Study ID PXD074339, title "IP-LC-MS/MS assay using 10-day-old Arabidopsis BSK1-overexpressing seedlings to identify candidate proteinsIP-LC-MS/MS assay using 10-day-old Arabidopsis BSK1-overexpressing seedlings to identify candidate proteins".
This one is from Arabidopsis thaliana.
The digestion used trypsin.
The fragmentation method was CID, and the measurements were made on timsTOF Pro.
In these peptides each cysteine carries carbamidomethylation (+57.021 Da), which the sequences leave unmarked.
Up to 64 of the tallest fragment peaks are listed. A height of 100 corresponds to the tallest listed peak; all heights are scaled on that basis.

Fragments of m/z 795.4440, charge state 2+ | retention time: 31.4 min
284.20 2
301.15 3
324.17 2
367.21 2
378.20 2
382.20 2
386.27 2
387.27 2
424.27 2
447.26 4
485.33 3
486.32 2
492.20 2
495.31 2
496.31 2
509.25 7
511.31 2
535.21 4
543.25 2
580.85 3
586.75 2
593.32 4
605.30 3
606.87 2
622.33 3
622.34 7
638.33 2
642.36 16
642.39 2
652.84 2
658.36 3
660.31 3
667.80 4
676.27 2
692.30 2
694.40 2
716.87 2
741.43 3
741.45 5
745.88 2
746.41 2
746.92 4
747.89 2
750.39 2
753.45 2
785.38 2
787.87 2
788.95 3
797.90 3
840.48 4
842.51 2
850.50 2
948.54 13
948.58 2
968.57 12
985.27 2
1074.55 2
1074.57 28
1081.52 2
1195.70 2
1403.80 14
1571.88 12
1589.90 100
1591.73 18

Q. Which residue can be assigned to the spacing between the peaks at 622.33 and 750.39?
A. Gap of 128.06 observed, consistent with residue mass 128.06 for glutamine (Q).

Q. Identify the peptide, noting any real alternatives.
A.
1. VSHANLQVVPVPSSR (confident, 99%)

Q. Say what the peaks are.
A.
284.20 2 unassigned
301.15 3 unassigned
324.17 2 b3
367.21 2 unassigned
378.20 2 unassigned
382.20 2 unassigned
386.27 2 unassigned
387.27 2 unassigned
424.27 2 unassigned
447.26 4 unassigned
485.33 3 unassigned
486.32 2 unassigned
492.20 2 unassigned
495.31 2 unassigned
496.31 2 unassigned
509.25 7 b5
511.31 2 unassigned
535.21 4 unassigned
543.25 2 unassigned
580.85 3 unassigned
586.75 2 unassigned
593.32 4 unassigned
605.30 3 b6-NH3
606.87 2 unassigned
622.33 3 b6
622.34 7 unassigned
638.33 2 unassigned
642.36 16 y6
642.39 2 unassigned
652.84 2 unassigned
658.36 3 unassigned
660.31 3 unassigned
667.80 4 unassigned
676.27 2 unassigned
692.30 2 unassigned
694.40 2 unassigned
716.87 2 unassigned
741.43 3 y7
741.45 5 unassigned
745.88 2 unassigned
746.41 2 unassigned
746.92 4 unassigned
747.89 2 unassigned
750.39 2 b7
753.45 2 unassigned
785.38 2 unassigned
787.87 2 unassigned
788.95 3 unassigned
797.90 3 unassigned
840.48 4 y8
842.51 2 unassigned
850.50 2 unassigned
948.54 13 b9
948.58 2 unassigned
968.57 12 y9
985.27 2 unassigned
1074.55 2 unassigned
1074.57 28 unassigned
1081.52 2 unassigned
1195.70 2 y11
1403.80 14 y13
1571.88 12 unassigned
1589.90 100 precursor
1591.73 18 unassigned

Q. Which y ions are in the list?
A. y6, y7, y8, y9, y11 and y13.